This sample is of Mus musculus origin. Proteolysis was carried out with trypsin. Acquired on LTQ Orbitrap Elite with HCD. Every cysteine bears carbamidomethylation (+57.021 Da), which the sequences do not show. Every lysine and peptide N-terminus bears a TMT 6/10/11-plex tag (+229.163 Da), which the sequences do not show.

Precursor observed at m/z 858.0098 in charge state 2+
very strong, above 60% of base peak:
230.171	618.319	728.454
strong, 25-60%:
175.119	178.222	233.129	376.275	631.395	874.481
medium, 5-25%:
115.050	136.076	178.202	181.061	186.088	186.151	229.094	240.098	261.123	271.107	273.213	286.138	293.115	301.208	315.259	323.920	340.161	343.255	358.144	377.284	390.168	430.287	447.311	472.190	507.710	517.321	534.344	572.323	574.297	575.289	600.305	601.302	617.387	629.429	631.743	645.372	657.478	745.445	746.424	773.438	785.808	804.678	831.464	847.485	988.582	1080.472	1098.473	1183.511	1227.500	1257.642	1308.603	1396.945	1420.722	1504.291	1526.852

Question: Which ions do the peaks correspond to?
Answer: 376.275: y1 +K | 447.311: y2 +A | 534.344: y3 +S | 631.395: y4 +P | 728.454: y5 +P | 343.255: b1 +I | 430.287: b2 +S | 517.321: b3 +S | 645.372: b4 +Q | 773.438: b5 +Q | 874.481: b6 +T | 315.259: a1 | 230.171: cleaved tag

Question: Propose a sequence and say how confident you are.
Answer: ISSQQTIPPSAK
Certainty: confident
Next best: none close

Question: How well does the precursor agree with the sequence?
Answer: Referenced to the computed m/z of 858.0088, the error is +1.1 ppm.

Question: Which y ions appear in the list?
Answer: y1, y2, y3, y4 and y5.

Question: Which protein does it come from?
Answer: Isocitrate dehydrogenase [NAD] subunit gamma 1, mitochondrial (Idh3g, P70404), residues 39 to 50.

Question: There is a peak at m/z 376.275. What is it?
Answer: Peak at m/z 376.275, assigned y1: the last residue (K), charge 1+.